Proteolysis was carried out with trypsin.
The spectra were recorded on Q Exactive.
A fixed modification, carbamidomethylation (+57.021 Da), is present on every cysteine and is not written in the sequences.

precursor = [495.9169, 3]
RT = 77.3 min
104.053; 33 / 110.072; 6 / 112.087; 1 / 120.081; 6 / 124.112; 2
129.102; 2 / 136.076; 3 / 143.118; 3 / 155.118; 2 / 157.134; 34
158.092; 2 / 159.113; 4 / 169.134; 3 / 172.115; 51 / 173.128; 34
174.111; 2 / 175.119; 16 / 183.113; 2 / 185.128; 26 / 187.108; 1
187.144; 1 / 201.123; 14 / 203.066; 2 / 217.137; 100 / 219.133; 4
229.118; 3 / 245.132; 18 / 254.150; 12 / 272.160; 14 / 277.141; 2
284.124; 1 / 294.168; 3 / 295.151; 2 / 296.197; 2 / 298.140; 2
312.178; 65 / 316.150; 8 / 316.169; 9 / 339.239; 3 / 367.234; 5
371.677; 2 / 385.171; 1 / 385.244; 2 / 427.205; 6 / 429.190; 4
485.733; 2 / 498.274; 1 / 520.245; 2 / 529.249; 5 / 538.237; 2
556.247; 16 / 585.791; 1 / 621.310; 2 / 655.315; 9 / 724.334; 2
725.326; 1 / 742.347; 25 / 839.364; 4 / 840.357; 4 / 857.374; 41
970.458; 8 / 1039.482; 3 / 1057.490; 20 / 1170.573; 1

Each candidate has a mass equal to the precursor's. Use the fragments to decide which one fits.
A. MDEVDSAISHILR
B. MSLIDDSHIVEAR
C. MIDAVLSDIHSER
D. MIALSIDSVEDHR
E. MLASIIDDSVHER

It's D: MIALSIDSVEDHR. Count the b and y ions that match: 1 for A, 1 for B, 3 for C, 18 for D and 12 for E.

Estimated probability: 99%
Marked peaks:
| m/z | ion |
|---|---|
| 217.137 | a2+ |
| 312.178 | y2+ |
| 857.374 | y7+ |
| 157.134 | int IA-CO |
| 173.128 | int LS-CO |
| 104.053 | imm. M |
| 185.128 | int IA |
| 742.347 | y6+ |
| 1057.490 | y9+ |
| 245.132 | b2+ |
| 175.119 | y1+ |
| 556.247 | y4+ |
| 201.123 | int LS |
| 272.160 | int ALS |
| 254.150 | int ALS-H2O |
| 316.169 | b3+ |
| 655.315 | y5+ |
| 970.458 | y8+ |
| 316.150 | int SID |
| 110.072 | imm. H |
| 427.205 | y3+ |
| 529.249 | y9++ |
| 839.364 | y7-H2O+ |
| 159.113 | int SV-CO |
| 429.190 | y7++ |
| 294.168 | y2-H2O+ |
| 229.118 | int ID |
| 1039.482 | y9-H2O+ |
| 724.334 | y6-H2O+ |
| 621.310 | y11++ |
| 158.092 | y1-NH3+ |
| 183.113 | int LS-H2O |
| 295.151 | y2-NH3+ |
| 520.245 | y9-H2O++ |
| 298.140 | int SID-H2O |
| 385.244 | int IALS |
| 371.677 | y6++ |
| 485.733 | y8++ |
| 538.237 | y4-H2O+ |
| 203.066 | int DS |
| 112.087 | imm. R-NH3 |
| 1170.573 | y10+ |
| 187.108 | int SV |
| 585.791 | y10++ |
| 498.274 | b5-H2O+ |
| 725.326 | y6-NH3+ |